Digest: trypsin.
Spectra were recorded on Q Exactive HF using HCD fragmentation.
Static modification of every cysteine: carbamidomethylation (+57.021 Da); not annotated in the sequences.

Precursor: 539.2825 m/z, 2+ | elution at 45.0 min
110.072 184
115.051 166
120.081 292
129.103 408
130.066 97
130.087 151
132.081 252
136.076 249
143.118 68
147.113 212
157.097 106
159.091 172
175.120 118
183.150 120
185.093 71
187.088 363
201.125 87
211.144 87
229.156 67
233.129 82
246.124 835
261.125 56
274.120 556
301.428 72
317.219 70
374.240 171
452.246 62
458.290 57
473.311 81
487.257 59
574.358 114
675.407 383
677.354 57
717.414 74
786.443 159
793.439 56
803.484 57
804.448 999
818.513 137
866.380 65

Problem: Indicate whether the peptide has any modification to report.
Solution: No, none to report.

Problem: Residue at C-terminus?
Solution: K (lysine).

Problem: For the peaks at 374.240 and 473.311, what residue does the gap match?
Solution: A gap of 99.071 fits valine (V), residue mass 99.068.

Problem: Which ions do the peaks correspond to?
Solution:
ion	m/z
y1	147.113
y3	317.219
y4	374.240
y5	473.311
y6	574.358
y7	675.407
y8	804.448
b2	274.120
y1-H2O	129.103
y1-NH3	130.087
y8-H2O	786.443
y9-NH3^2	487.257
a2	246.124
int(GG)	115.051
int(VG)	157.097
int(TV)	201.125
imm. W	159.091

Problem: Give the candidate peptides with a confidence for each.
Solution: SWETTVGGLK
Match confidence: secure, 99%
Other candidates: -